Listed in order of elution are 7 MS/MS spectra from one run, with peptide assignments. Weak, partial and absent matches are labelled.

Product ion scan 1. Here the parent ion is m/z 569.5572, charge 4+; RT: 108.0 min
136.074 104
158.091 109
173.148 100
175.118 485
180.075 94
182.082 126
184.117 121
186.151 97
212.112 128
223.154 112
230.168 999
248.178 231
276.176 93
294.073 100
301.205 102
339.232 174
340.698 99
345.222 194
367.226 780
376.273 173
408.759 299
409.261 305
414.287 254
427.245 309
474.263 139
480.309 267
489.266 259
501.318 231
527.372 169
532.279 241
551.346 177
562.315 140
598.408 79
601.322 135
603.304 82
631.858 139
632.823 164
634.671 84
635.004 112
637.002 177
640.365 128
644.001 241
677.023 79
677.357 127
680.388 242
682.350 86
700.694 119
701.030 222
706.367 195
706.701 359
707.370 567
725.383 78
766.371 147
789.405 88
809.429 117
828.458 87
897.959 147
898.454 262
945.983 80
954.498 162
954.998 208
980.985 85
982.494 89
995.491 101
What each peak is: 136.074 = imm Y; 158.091 = y1-NH3+; 175.118 = y1+; 184.117 = b1++; 230.168 = tag ion; 276.176 = b3++; 339.232 = a1+; 340.698 = b4++; 345.222 = y3+; 367.226 = b1+; 474.263 = y4+; 480.309 = b2+; 551.346 = b3+; 562.315 = y7++; 601.322 = b11+++; 603.304 = y5+; 631.858 = y8-H2O++; 677.357 = b13+++; 680.388 = b4+; 701.030 = b14+++; 766.371 = y6+; 789.405 = y11-H2O++; 809.429 = b5+; 898.454 = y13++; 945.983 = y14-H2O++; 954.998 = y14++; 995.491 = b7+
Match: (tmt)-HIAEEADR(cit)K(tmt)YEEVAR
Chance of being right: 0.80
Not ruled out: (tmt)-HIAEEADRK(tmt)YEEVAR via the M+1 peak, probability 0.05
Measured neutral mass: 2274.200 Da

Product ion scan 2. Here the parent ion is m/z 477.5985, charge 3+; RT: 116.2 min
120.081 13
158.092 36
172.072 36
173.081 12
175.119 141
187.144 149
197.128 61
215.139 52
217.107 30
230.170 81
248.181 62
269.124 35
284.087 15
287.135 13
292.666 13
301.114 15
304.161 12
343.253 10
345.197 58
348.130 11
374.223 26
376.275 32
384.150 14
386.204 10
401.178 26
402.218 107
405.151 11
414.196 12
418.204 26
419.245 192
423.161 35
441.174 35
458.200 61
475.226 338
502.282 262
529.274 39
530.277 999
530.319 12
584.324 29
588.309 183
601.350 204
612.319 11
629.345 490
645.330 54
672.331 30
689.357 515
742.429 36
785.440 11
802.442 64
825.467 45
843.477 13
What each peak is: 158.092 = y1-NH3+; 172.072 = internal GN; 175.119 = y1+; 187.144 = internal IT-CO; 197.128 = internal IT-H2O; 215.139 = internal IT; 230.170 = tag ion; 287.135 = y2-NH3+; 301.114 = internal GNE; 304.161 = y2+; 345.197 = b1+; 374.223 = a2+; 386.204 = internal TIGN; 401.178 = y3-NH3+; 402.218 = b2+; 414.196 = internal IGNE; 418.204 = y3+; 458.200 = y4-NH3+; 475.226 = y4+; 502.282 = a3+; 530.277 = b3+; 588.309 = y5+; 601.350 = a4+; 612.319 = b4-NH3+; 629.345 = b4+; 672.331 = y6-NH3+; 689.357 = y6+; 742.429 = b5+; 802.442 = y7+; 825.467 = b6-H2O+; 843.477 = b6+
Match: (tmt)-DGQVITIGNER
Chance of being right: 0.99
Share of listed intensity explained: 86% | Cleavages seen: 10 of 10 | Measured neutral mass: 1429.774 Da | Residues the ladder does not order: none

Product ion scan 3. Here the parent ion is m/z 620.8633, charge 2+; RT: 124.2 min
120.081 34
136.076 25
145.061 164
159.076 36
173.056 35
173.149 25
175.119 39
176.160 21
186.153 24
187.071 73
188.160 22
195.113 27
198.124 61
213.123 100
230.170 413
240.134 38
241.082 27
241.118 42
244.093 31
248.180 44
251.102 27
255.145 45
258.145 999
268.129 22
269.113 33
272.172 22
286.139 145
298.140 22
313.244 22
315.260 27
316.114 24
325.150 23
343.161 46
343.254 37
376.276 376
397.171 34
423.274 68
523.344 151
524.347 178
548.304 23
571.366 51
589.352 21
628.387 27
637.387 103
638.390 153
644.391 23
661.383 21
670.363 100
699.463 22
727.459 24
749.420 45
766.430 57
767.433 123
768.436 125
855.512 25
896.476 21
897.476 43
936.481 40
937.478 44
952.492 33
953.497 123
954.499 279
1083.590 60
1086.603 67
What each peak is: 175.119 = y1+; 230.170 = tag ion; 255.145 = y2-NH3+; 272.172 = y2+; 315.260 = a1+; 343.254 = b1+; 571.366 = b3+; 628.387 = b4+; 670.363 = y6+; 699.463 = a5+; 727.459 = b5+; 855.512 = b6+
Match: (tmt)-LLDGVQNPR
Chance of being right: 0.90
Share of listed intensity explained: 16% | Cleavages seen: 7 of 8 | Organism: Homo sapiens | Measured neutral mass: 1239.712 Da | Residues the ladder does not order: L2-D3

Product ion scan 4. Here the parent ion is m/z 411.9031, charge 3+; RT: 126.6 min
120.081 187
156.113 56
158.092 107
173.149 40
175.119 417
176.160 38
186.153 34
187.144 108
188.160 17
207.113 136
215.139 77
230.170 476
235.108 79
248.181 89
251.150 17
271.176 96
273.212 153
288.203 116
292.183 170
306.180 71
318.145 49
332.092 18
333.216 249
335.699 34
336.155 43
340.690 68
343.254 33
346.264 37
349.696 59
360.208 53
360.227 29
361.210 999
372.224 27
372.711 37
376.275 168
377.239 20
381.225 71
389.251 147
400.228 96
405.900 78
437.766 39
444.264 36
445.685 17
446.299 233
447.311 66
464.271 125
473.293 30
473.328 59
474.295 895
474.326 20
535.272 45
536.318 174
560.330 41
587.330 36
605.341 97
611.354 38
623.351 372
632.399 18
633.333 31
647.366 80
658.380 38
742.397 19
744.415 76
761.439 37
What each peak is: 120.081 = imm F; 158.092 = y1-NH3+; 175.119 = y1+; 187.144 = internal TL-CO; 207.113 = internal SF-CO; 215.139 = internal TL; 230.170 = tag ion; 235.108 = internal SF; 251.150 = internal LH; 271.176 = y2-NH3+; 288.203 = y2+; 306.180 = b3++; 318.145 = internal SFT-H2O; 333.216 = a1+; 336.155 = internal SFT; 340.690 = b4-H2O++; 349.696 = b4++; 361.210 = b1+; 372.224 = y3-NH3+; 389.251 = y3+; 405.900 = parent-H2O+++; 446.299 = a2+; 474.295 = b2+; 536.318 = y4+; 605.341 = y5-H2O+; 611.354 = b3+; 623.351 = y5+; 742.397 = y6-H2O+
Match: (tmt)-MLHSFTLR
Chance of being right: 0.99
Share of listed intensity explained: 73% | Cleavages seen: 7 of 7 | Organism: Homo sapiens | Measured neutral mass: 1232.687 Da | Residues the ladder does not order: none

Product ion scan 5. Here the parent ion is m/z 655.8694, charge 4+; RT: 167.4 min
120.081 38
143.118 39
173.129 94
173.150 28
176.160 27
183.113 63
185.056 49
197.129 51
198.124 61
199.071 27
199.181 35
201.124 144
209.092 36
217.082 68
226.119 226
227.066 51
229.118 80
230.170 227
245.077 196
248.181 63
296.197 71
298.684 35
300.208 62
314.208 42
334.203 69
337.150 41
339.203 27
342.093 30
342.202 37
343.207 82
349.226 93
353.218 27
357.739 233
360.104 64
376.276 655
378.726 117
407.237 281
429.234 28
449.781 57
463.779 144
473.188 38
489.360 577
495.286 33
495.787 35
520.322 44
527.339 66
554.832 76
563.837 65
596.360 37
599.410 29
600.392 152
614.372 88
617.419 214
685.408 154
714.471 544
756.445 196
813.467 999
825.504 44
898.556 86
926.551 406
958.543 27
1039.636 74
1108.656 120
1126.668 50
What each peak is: 230.170 = tag ion; 296.197 = internal IIS-H2O; 314.208 = internal IIS; 339.203 = internal PQL; 342.093 = internal DED-H2O; 342.202 = internal LLD; 349.226 = y4-NH3++; 357.739 = y4++; 360.104 = internal DED; 376.276 = y1+; 429.234 = internal SLLD; 473.188 = internal LDED; 489.360 = y2+; 527.339 = b3-CH4SO+; 599.410 = y3-H2O+; 600.392 = y3-NH3+; 614.372 = b4-CH4SO+; 617.419 = y3+; 685.408 = b5-CH4SO+; 714.471 = y4+; 756.445 = b6-CH4SO+; 813.467 = b7-CH4SO+; 825.504 = y5-H2O+; 926.551 = b8-CH4SO+; 958.543 = y6+; 1039.636 = b9-CH4SO+; 1126.668 = b10-CH4SO+
Match: (tmt)-M(ox)ITSAAGIISLLDEDEPQLK(tmt) via the M+2 peak
Chance of being right: 0.85
Not ruled out: none of these, probability 0.15
Share of listed intensity explained: 65% | Cleavages seen: 5 of 19 | Organism: Homo sapiens | Measured neutral mass: 2619.448 Da (M+2 peak) | Residues the ladder does not order: M1-E14, D15-E16

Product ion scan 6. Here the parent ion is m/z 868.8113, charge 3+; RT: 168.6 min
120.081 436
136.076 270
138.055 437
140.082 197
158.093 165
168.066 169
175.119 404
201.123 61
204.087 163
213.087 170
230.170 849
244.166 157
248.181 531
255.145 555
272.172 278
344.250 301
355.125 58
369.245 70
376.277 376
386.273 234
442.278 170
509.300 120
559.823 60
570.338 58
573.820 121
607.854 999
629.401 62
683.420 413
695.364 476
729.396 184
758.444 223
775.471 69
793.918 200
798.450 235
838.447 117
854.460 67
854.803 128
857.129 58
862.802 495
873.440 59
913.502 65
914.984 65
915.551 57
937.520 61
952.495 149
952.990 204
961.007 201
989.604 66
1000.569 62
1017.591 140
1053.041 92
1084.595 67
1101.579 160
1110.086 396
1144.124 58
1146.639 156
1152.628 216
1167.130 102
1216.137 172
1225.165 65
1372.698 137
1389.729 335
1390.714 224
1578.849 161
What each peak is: 120.081 = imm F; 158.093 = y1-NH3+; 175.119 = y1+; 230.170 = tag ion; 255.145 = y2-NH3+; 272.172 = y2+; 386.273 = b1+; 442.278 = y4+; 509.300 = b6++; 570.338 = y5+; 573.820 = b7++; 607.854 = y10++; 629.401 = b3-NH3+; 683.420 = y6+; 695.364 = b9++; 729.396 = y12++; 758.444 = b4-NH3+; 775.471 = b4+; 793.918 = y13++; 798.450 = y7+; 862.802 = parent-NH3+++; 914.984 = y15++; 937.520 = y8-NH3+; 952.495 = b13-NH3++; 952.990 = b13-NH3++ isotope; 961.007 = b13++; 989.604 = a6+; 1000.569 = b6-NH3+; 1017.591 = b6+; 1053.041 = y17++; 1084.595 = y9-NH3+; 1101.579 = b16-NH3++; 1110.086 = b16++; 1146.639 = b7+; 1372.698 = b9-NH3+; 1389.729 = b9+
Match: (tmt)-RLFELEEQDLFRDIQGLPR via the M+1 peak
Chance of being right: 0.99
Share of listed intensity explained: 66% | Cleavages seen: 13 of 18 | Organism: Homo sapiens | Measured neutral mass: 2603.412 Da (M+1 peak) | Residues the ladder does not order: F3-E4, L5-E6, Q8-D9, L10-R12

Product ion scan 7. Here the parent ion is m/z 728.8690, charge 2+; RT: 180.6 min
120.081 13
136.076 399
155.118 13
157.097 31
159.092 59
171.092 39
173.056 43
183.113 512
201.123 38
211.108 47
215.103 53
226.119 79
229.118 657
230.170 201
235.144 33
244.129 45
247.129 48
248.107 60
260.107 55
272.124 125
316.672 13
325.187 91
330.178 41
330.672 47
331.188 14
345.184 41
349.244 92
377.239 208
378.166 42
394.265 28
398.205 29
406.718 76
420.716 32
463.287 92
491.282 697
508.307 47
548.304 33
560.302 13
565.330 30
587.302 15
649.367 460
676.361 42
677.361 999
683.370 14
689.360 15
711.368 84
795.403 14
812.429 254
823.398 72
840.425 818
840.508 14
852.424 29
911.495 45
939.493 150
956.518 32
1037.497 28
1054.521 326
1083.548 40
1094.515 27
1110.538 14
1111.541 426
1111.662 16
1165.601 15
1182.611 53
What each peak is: 120.081 = imm F; 136.076 = imm Y; 157.097 = internal GV; 159.092 = imm W; 173.056 = internal DG; 215.103 = internal VD; 229.118 = y2-H2O+; 230.170 = tag ion; 247.129 = y2+; 272.124 = internal VDG; 349.244 = a1+; 377.239 = b1+; 378.166 = internal YVD; 463.287 = a2+; 491.282 = b2+; 649.367 = a3+; 677.361 = b3+; 812.429 = a4+; 823.398 = b4-NH3+; 840.425 = b4+; 911.495 = a5+; 939.493 = b5+; 1037.497 = b6-NH3+; 1054.521 = b6+; 1083.548 = a7+; 1094.515 = b7-NH3+; 1111.541 = b7+
Match: (tmt)-FNWYVDGVEV
Chance of being right: 0.99
Share of listed intensity explained: 78% | Cleavages seen: 8 of 9 | Measured neutral mass: 1455.723 Da | Residues the ladder does not order: E9-V10

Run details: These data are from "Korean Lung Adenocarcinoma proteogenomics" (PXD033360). Source organism: Homo sapiens. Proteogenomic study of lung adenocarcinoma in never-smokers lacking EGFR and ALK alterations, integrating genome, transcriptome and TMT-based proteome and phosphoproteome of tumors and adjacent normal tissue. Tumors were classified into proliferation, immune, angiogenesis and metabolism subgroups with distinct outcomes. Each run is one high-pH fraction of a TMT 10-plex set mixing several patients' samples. The sample: material: lung tissue; clinical group: never-smoker lung adenocarcinoma without EGFR or ALK alteration; extract: tryptic peptides, high-pH reversed-phase fraction, global proteome; fraction: 24. Enzyme used for proteolysis: trypsin. MS/MS on Q Exactive, fragmentation by HCD.